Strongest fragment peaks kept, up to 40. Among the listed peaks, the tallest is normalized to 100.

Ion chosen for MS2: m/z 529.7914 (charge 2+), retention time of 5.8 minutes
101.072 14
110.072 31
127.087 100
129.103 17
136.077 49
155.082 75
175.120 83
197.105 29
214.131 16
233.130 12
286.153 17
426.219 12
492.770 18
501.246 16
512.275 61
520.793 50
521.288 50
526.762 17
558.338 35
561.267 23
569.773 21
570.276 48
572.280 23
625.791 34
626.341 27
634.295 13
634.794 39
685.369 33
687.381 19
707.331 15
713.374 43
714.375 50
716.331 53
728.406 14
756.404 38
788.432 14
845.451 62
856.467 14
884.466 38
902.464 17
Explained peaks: 101.072 is immonium Q, 175.120 is y1, 197.105 is b2-NH3, 214.131 is b2, 286.153 is y2-NH3, 492.770 is y9-NH3²⁺, 501.246 is b5, 558.338 is y5, 572.280 is b6, 685.369 is b7, 687.381 is y6, 728.406 is a8, 756.404 is b8, 788.432 is y7, 845.451 is y8, 856.467 is a9, 884.466 is b9
ID: GRGTEALAQR [almost certain]
Mods: none; Elemental formula: C42H75N17O15; Cleavages seen: 8 of 9; Taxon: Acididesulfobacillus acetoxydans

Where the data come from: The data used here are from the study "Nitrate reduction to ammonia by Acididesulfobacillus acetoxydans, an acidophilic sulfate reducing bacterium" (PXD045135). Derived from Acididesulfobacillus acetoxydans. The proteins were cleaved with trypsin. Mass spectrometer Orbitrap Exploris 480, fragmentation HCD.